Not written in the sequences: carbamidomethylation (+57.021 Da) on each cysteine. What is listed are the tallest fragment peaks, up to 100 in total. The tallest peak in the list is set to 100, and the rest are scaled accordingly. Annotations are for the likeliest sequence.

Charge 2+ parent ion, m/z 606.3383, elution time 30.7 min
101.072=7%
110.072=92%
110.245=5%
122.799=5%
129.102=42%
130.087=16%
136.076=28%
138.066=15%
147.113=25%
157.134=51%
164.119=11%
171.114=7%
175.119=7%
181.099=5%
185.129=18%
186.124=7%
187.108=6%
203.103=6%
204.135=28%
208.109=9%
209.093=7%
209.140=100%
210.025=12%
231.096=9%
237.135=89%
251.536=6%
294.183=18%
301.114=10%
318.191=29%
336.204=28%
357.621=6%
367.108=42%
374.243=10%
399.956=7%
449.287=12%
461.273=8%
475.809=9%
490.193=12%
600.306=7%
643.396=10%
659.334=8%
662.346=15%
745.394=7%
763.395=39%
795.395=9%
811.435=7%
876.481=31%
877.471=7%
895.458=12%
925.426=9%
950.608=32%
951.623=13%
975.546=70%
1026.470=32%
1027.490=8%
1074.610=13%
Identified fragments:
  147.11 y_1 +K
  204.14 y_2 +G
  374.24 y_4 +GI
  461.27 y_5 +S
  662.35 y_8 +GGS
  763.40 y_9 +T
  876.48 y_10 +I
  975.55 y_11 +V
  1074.61 y_12 +V
  237.14 b_2 +HV
  336.20 b_3 +V
  449.29 b_4 +I
  895.46 b_10
  129.10 y_1-H2O
  130.09 y_1-NH3
  186.12 y_2-H2O
  187.11 y_2-NH3
  318.19 b_3-H2O
  209.14 a_2
  171.11 int GI
  110.07 imm H
Top hit: HVVITGGSSGIGK - 99%
PTMs: none; Elemental formula: C52H90N16O17; Monoisotopic mass: 1210.6670 Da; Bond coverage: 10 of 12; Precursor neutral mass: 1210.662 Da

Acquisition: The enzyme used for digestion was trypsin. Which instrument and fragmentation? Q Exactive and HCD.